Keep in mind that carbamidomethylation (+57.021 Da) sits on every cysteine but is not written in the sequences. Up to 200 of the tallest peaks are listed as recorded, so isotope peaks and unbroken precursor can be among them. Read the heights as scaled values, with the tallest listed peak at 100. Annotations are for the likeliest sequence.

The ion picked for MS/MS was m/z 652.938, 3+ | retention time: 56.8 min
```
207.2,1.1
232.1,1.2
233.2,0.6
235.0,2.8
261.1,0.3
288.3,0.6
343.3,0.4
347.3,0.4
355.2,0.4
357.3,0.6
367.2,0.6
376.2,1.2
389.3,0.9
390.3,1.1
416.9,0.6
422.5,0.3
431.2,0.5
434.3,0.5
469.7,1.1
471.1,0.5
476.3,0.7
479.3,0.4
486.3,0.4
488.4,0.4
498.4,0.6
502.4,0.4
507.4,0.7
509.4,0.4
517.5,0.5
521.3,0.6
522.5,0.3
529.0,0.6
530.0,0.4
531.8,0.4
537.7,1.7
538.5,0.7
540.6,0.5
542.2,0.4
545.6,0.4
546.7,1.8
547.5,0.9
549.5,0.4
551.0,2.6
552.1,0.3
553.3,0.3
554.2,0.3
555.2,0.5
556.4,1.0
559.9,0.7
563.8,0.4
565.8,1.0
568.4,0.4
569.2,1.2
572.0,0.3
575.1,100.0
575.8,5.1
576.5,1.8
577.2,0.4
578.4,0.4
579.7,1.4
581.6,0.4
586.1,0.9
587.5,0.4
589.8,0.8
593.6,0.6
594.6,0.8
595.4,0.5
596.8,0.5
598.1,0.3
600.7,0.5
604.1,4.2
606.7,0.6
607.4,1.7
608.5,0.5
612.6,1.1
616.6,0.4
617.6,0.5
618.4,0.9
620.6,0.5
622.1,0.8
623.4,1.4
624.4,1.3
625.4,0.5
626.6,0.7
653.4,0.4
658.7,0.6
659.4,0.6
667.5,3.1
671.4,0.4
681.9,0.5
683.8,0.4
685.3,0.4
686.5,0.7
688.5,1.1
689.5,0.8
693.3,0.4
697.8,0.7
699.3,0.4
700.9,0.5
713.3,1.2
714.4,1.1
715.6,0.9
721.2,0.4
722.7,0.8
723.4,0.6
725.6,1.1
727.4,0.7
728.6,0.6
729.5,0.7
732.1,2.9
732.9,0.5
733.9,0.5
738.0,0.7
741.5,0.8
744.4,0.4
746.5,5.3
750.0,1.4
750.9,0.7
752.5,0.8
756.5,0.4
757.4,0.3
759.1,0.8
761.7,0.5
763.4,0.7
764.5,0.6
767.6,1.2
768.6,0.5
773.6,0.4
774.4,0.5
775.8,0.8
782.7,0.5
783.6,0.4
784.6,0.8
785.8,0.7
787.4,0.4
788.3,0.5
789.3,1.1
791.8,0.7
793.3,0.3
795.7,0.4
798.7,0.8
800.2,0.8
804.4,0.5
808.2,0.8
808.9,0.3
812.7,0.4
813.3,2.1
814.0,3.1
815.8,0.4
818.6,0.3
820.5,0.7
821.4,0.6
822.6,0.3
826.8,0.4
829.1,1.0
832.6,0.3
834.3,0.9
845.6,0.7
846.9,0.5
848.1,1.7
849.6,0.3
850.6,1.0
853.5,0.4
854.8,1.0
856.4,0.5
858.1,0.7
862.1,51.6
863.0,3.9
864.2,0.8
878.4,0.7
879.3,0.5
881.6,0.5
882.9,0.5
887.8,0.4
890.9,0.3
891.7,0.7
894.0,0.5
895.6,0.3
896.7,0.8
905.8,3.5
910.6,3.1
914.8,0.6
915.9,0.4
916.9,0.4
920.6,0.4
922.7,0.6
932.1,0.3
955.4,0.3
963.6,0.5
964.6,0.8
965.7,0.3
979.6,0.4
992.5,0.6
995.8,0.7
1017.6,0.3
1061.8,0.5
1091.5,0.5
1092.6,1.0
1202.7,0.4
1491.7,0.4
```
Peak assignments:
ion	m/z
b2	235.0
y10++	667.5
y11++	732.1
y12++	813.3
y13++	862.1
y14++	905.8
Candidate sequences:
#1 FSPYEWHT[+27.9949]EEFEDGR (confidence 0.80)
Neutral mass: 1955.792 Da

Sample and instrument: Species listed for the study: Mus musculus and Rattus norvegicus. Conditions of this sample: method: Orbitrap Elite, nanoLC-MS/MS, CID top-10, positive; genotype: wild type; treatment: affinity purification with anti-GluA1-4 antibody mix. Proteins were proteolysed with trypsin. The fragmentation method was CID. Fragment m/z values are accurate only to about 0.5.